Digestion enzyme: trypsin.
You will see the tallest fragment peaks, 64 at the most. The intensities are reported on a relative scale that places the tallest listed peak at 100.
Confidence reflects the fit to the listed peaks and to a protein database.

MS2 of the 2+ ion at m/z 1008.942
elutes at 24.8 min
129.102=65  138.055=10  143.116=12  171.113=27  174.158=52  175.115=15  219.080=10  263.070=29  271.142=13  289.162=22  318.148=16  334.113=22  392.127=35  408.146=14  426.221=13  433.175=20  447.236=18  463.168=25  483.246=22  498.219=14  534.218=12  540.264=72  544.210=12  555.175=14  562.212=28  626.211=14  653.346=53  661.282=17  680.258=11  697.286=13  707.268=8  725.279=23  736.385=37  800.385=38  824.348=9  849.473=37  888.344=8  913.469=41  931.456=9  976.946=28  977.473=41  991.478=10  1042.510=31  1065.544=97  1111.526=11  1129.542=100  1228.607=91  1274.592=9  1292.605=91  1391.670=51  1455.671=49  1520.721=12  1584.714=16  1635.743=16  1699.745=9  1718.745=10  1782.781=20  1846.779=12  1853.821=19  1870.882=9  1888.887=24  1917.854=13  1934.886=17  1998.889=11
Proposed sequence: VAM[Oxidation]DEYYSELM[Oxidation]LGGHNR
Confidence: almost certain
Also possible: none in contention
Mods: oxidation on M3 and oxidation on M11
Elemental formula: C85H129N23O30S2
Theoretical neutral mass: 2015.8717 Da
Explained intensity: 72%
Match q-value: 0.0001
Measured neutral mass: 2015.869 Da
Ion assignments: 143.12 -> a2+; 171.11 -> b2+; 219.08 -> internal-AM[Oxidation]; 263.07 -> internal-M[Oxidation]D; 289.16 -> y2+; 318.15 -> b3+; 426.22 -> y3+; 433.18 -> b4+; 483.25 -> y4+; 498.22 -> b5-CH4SO+; 540.26 -> y5+; 544.21 -> b5-H2O+; 555.18 -> internal-M[Oxidation]DEY; 653.35 -> y6+; 661.28 -> b6-CH4SO+; 697.29 -> a6+; 707.27 -> b6-H2O+; 725.28 -> b6+; 736.39 -> y7-CH4SO+; 800.39 -> y7+; 824.35 -> b7-CH4SO+; 849.47 -> y8-CH4SO+; 888.34 -> b7+; 913.47 -> y8+; 976.95 -> prec-CH4SO++; 1042.51 -> y9+; 1065.54 -> y10-CH4SO+; 1111.53 -> y10-H2O+; 1129.54 -> y10+; 1228.61 -> y11-CH4SO+; 1274.59 -> y11-H2O+; 1292.61 -> y11+; 1391.67 -> y12-CH4SO+; 1455.67 -> y12+; 1520.72 -> y13-CH4SO+; 1584.71 -> y13+; 1635.74 -> y14-CH4SO+; 1699.75 -> y14+; 1782.78 -> y15-CH4SO+; 1846.78 -> y15+; 1853.82 -> y16-CH4SO+